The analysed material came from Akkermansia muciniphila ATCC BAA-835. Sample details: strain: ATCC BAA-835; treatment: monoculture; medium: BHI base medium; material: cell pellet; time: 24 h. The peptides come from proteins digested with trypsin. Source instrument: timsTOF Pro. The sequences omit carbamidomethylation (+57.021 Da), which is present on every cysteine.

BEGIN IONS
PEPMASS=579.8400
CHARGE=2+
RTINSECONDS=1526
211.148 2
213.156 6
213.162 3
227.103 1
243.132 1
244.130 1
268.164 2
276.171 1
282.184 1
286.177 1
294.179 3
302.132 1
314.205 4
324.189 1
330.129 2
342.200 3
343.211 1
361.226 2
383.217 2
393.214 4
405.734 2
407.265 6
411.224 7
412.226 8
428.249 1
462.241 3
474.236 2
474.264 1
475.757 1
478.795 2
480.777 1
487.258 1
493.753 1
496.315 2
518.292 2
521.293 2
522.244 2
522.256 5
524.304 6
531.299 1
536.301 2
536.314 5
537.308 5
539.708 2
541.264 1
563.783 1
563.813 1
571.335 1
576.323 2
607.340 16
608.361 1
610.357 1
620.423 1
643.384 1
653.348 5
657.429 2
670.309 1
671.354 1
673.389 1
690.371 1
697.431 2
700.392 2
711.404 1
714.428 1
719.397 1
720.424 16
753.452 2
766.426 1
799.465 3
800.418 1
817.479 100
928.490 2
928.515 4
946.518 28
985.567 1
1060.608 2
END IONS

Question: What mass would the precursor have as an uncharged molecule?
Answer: 1157.665 Da, i.e. (m/z − 1.00728) × 2.

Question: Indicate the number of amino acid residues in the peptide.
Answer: Number of residues: 10.

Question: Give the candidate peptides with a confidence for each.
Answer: VLEPLAELFK
How sure: firm

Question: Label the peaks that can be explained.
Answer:
- 294.179: y2
- 407.265: y3
- 536.301: y4
- 607.340: y5
- 720.424: y6
- 817.479: y7
- 946.518: y8
- 213.162: b2
- 342.200: b3
- 276.171: y2-H2O
- 518.292: y4-H2O
- 799.465: y7-H2O
- 928.515: y8-H2O
- 521.293: y9-H2O^2
- 324.189: b3-H2O
- 314.205: a3
- 227.103: int(EP)
- 243.132: int(LE)
- 411.224: int(EPLA)
- 524.304: int(PLAEL)

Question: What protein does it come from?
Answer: GMP synthase (glutamine-hydrolyzing) (Amuc_0738, B2UQ39), residues 354 to 363.

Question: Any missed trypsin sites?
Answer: Missed sites: 0.